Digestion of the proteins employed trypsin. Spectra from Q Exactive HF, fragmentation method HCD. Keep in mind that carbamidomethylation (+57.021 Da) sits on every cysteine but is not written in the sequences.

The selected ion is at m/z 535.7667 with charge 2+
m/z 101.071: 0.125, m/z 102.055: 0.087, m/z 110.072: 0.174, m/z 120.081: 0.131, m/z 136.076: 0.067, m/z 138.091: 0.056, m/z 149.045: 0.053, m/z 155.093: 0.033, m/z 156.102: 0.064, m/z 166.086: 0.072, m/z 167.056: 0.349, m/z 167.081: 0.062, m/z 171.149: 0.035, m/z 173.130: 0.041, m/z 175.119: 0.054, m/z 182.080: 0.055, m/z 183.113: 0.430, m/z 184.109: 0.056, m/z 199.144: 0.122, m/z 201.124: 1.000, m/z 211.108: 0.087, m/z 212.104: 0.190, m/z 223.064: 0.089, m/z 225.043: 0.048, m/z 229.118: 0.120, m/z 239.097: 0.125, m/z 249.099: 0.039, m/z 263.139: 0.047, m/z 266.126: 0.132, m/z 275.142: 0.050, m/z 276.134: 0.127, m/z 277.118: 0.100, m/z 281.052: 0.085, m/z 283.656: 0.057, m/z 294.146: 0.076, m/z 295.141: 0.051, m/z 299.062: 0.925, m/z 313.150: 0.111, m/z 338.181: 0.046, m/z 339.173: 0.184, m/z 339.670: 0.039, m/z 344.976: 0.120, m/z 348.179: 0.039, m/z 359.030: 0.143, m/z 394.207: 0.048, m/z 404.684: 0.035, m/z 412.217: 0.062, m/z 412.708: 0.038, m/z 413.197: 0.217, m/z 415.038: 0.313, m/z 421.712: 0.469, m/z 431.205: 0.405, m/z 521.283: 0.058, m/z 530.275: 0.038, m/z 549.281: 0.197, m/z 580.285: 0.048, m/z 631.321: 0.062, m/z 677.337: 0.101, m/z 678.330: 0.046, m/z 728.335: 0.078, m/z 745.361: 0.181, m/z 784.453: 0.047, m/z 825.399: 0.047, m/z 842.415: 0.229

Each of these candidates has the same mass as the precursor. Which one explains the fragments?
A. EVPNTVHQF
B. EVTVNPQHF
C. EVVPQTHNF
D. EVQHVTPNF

The answer is A. Matched b and y ions by option: 9 for A, 5 for B, 4 for C and 4 for D.

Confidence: 0.99
Annotation:
* 101.071 = Imm-Q
* 102.055 = a1
* 110.072 = Imm-H
* 120.081 = Imm-F
* 166.086 = y1
* 184.109 = internal PN-CO
* 201.124 = a2
* 211.108 = b2-H2O
* 212.104 = internal PN
* 229.118 = b2
* 266.126 = internal HQ
* 276.134 = y2-H2O
* 277.118 = y2-NH3
* 294.146 = y2
* 295.141 = internal PNT-H2O
* 313.150 = internal PNT
* 338.181 = internal TVH
* 412.217 = internal VPNT
* 412.708 = y7-H2O++
* 413.197 = y7-NH3++
* 421.712 = y7++
* 431.205 = y3
* 530.275 = y4
* 549.281 = internal PNTVH
* 631.321 = y5
* 677.337 = internal PNTVHQ
* 728.335 = y6-NH3
* 745.361 = y6
* 825.399 = y7-NH3
* 842.415 = y7